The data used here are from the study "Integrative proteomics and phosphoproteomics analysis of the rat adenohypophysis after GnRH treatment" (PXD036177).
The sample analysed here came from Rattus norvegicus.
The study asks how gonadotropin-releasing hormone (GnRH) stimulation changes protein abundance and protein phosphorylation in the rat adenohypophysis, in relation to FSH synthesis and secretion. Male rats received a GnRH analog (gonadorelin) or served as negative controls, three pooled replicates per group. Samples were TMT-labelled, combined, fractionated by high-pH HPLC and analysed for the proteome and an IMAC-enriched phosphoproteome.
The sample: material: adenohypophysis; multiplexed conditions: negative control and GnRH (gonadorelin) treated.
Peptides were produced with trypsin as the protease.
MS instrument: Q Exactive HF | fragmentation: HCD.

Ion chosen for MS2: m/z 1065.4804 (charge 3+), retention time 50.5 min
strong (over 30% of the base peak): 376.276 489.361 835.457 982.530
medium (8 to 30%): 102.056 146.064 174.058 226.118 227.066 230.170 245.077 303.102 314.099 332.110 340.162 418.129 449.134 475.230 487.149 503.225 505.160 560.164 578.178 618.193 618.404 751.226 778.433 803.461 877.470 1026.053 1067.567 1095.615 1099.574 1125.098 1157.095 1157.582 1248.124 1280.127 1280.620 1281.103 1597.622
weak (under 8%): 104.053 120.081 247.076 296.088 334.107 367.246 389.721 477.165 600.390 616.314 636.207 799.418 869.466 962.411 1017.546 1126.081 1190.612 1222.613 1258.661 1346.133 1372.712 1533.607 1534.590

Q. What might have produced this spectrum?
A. (ac)-MEDSMDMDM(ox)SPLRPQNYLFGC(cam)ELK(tmt), probability 98%

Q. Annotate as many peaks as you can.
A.
ion	m/z
Imm-E	102.056
Imm-M	104.053
Imm-F	120.081
a1	146.064
b1	174.058
int. PQ	226.118
int. ED-H2O	227.066
cleaved tag	230.170
int. ED	245.077
int. MD	247.076
b2	303.102
int. EDS-H2O	314.099
int. EDS	332.110
int. DSM	334.107
int. PQN	340.162
int. PLR	367.246
y1	376.276
y4²⁺	389.721
b3	418.129
int. DSMD	449.134
a4	477.165
b4-H2O	487.149
y2	489.361
int. PQNY	503.225
b4	505.160
y3-H2O	600.390
int. PQNYL	616.314
b5-H2O	618.193
y3	618.404
b5	636.207
b6	751.226
y4	778.433
y11²⁺	799.418
y5	835.457
y12²⁺	877.470
y6	982.530
y15-NH3²⁺	1017.546
y15²⁺	1026.053
y16-CH4SO²⁺	1067.567
y7	1095.615
y16²⁺	1099.574
y17²⁺	1157.095
y18-CH4SO²⁺	1190.612
y18²⁺	1222.613
y19-CH4SO²⁺	1248.124
y8	1258.661
y19²⁺	1280.127
y19²⁺ iso1	1280.620
y9	1372.712
b13-CH4SO	1533.607
b13	1597.622

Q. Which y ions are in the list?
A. y1, y2, y3, y4, y5, y6, y7, y8, y9, y11, y12, y15, y16, y17, y18 and y19.